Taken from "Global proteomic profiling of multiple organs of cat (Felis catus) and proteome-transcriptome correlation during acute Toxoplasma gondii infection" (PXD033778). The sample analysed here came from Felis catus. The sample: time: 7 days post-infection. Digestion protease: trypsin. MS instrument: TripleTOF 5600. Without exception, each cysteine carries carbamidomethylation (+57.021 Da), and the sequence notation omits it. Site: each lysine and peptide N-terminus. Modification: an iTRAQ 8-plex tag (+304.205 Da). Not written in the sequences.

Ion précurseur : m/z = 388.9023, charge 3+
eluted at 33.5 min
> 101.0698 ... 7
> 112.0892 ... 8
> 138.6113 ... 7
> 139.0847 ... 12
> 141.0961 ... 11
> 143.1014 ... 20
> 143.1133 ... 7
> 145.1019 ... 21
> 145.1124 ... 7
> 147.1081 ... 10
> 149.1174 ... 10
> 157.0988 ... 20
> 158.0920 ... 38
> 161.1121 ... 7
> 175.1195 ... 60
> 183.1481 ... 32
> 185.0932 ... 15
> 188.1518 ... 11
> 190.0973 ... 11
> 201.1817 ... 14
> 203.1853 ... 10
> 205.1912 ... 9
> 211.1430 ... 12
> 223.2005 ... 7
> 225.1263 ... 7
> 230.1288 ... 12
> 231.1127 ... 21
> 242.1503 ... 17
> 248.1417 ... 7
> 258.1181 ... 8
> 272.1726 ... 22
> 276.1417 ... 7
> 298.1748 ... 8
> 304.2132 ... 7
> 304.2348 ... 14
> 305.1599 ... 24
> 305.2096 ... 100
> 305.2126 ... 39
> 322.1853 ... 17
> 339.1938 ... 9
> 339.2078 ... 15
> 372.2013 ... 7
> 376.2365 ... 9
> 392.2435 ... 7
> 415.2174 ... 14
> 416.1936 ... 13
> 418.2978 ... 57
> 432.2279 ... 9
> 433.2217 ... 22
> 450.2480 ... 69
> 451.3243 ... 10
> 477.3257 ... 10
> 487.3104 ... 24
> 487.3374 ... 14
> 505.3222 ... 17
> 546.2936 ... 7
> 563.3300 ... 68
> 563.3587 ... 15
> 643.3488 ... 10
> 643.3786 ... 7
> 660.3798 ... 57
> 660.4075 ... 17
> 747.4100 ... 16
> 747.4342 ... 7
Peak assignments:
- 101.0698: Q immonium
- 158.0920: y1-NH3
- 175.1195: y1
- 183.1481: internal PL-CO
- 185.0932: internal SP
- 211.1430: internal PL
- 242.1503: internal LQ
- 298.1748: internal SPL
- 305.1599: y2-NH3
- 305.2126: tag ion
- 322.1853: y2
- 418.2978: b1
- 433.2217: y3-NH3
- 450.2480: y3
- 477.3257: a2
- 487.3104: b2-H2O
- 505.3222: b2
- 546.2936: y4-NH3
- 563.3300: y4
- 643.3488: y5-NH3
- 660.3798: y5
- 747.4100: y6
Candidate: ISPLQFR
Certainty: 0.95
Cleavages seen: 6 of 6